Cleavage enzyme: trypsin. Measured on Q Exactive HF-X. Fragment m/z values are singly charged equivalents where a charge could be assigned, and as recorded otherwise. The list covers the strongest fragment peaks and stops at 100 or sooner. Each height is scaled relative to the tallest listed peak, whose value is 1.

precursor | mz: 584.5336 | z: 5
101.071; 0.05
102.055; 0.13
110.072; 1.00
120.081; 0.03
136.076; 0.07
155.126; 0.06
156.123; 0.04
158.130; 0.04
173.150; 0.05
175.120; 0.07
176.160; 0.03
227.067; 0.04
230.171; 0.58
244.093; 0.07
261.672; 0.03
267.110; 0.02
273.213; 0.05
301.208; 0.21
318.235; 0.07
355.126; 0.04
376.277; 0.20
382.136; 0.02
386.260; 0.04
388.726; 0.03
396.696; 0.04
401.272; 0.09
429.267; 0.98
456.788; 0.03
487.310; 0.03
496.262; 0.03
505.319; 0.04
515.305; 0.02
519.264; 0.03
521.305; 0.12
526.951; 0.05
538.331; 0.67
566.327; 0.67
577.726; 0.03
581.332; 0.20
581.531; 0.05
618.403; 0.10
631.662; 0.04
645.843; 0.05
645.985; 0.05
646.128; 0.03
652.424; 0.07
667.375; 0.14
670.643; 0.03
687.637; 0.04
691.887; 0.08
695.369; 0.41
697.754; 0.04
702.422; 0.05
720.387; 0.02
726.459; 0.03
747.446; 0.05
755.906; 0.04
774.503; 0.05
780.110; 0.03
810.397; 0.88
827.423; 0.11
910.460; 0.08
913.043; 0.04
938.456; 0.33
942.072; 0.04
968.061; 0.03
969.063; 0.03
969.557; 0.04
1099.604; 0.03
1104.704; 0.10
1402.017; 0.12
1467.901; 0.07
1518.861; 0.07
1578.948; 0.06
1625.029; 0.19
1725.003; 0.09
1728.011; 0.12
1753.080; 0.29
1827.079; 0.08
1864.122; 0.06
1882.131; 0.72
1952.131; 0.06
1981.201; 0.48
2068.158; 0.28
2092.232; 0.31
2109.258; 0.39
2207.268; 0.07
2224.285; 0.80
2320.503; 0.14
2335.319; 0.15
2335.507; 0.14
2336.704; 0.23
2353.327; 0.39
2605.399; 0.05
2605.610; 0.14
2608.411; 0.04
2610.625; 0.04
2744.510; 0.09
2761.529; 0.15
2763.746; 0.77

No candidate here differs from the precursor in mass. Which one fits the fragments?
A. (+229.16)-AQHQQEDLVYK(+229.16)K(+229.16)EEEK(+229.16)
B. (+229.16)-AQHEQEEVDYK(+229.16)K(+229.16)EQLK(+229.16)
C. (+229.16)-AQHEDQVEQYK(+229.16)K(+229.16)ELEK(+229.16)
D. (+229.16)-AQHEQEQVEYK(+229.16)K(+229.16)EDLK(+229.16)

C. Compare the matched b and y ions: 6 for A, 7 for B, 19 for C and 7 for D.

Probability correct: 99%
Fragment ions: imm(Q) (101.07), imm(E) (102.06), imm(H) (110.07), imm(Y) (136.08), whole tag (230.17), internal-DQ (244.09), internal-HE (267.11), a1 (273.21), b1 (301.21), y1 (376.28), internal-HED (382.14), b5-H2O^2 (396.70), a2 (401.27), b2 (429.27), y2-H2O (487.31), y2 (505.32), b7^2 (519.26), a3 (538.33), b3 (566.33), y3 (618.40), a4 (667.38), b4 (695.37), y4 (747.45), b5 (810.40), a6 (910.46), b6 (938.46), y5 (1104.70), y7 (1625.03), y8 (1753.08), y9-H2O (1864.12), y9 (1882.13), y10 (1981.20), y11-NH3 (2092.23), y11 (2109.26), y12-NH3 (2207.27), y12 (2224.29), y13-H2O (2335.32), y13 (2353.33)